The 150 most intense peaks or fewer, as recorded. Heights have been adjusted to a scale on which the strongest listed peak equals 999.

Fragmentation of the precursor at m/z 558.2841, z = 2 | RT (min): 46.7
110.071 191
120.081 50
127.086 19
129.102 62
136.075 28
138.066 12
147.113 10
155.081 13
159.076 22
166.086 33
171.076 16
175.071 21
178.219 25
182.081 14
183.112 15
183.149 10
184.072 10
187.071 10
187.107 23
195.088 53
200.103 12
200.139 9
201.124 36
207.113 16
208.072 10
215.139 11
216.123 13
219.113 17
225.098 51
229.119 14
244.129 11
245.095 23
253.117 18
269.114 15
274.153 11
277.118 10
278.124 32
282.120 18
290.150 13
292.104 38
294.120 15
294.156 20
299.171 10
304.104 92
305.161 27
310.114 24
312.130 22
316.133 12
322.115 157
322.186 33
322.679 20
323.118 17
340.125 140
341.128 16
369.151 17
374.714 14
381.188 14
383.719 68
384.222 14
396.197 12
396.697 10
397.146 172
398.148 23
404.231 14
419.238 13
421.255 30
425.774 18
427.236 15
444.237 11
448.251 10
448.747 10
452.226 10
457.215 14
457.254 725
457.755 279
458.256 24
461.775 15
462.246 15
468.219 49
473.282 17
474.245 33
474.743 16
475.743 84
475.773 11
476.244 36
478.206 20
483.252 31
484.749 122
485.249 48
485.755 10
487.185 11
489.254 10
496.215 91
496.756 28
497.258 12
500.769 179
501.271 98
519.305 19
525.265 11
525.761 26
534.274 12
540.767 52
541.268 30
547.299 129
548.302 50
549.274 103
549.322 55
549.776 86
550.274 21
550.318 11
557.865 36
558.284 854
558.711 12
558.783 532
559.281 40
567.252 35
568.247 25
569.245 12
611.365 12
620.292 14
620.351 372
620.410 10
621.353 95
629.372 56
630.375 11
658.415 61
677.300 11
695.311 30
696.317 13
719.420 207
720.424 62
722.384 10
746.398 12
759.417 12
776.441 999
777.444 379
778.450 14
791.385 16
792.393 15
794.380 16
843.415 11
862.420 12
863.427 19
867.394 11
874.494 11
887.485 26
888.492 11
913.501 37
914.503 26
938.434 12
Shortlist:
* DSHGVAQVRF: 99%
Modifications: none
Calculated mass: 1114.5520 Da
Precursor mass error: +1.5 ppm
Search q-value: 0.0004
Protein match: Small ribosomal subunit protein uS15 (RPS13, P62277)
Position in protein: 56-65
Order not fixed by the main ion series: none
Peak identities: [(166.086, "y1"), (322.186, "y2"), (421.255, "y3"), (620.351, "y5"), (719.420, "y6"), (776.441, "y7"), (913.501, "y8"), (457.254, "y8 2+"), (500.769, "y9 2+"), (340.125, "b3"), (397.146, "b4"), (496.215, "b5"), (567.252, "b6"), (695.311, "b7"), (794.380, "b8"), (475.743, "b9 2+"), (305.161, "y2-NH3"), (404.231, "y3-NH3"), (759.417, "y7-NH3"), (322.115, "b3-H2O"), (478.206, "b5-H2O"), (677.300, "b7-H2O"), (175.071, "a2"), (312.130, "a3"), (369.151, "a4"), (468.219, "a5"), (549.274, "prec-H2O 2+"), (558.284, "prec 2+"), (195.088, "internal HG"), (200.103, "internal AQ"), (225.098, "internal SH"), (282.120, "internal SHG"), (294.156, "internal HGV"), (299.171, "internal VAQ"), (381.188, "internal SHGV"), (110.071, "Imm-H"), (120.081, "Imm-F"), (323.118, "b3-H2O isotope"), (341.128, "b3 isotope"), (398.148, "b4 isotope"), (457.755, "y8 2+ isotope"), (458.256, "y8 2+ 2nd isotope"), (476.244, "b9 2+ isotope"), (501.271, "y9 2+ isotope"), (549.776, "prec-H2O 2+ isotope"), (550.274, "prec-H2O 2+ 2nd isotope"), (558.783, "prec 2+ isotope"), (559.281, "prec 2+ 2nd isotope"), (621.353, "y5 isotope"), (696.317, "b7 isotope"), (720.424, "y6 isotope"), (777.444, "y7 isotope"), (778.450, "y7 2nd isotope"), (914.503, "y8 isotope")]

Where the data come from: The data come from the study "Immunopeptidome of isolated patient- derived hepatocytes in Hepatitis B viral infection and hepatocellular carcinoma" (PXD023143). Sample source (organism): Homo sapiens. Sample conditions: extract: HLA-I bound peptides (immunoprecipitation). Peptides analyzed as is, no protease digest. Setup: Orbitrap Fusion Lumos, HCD.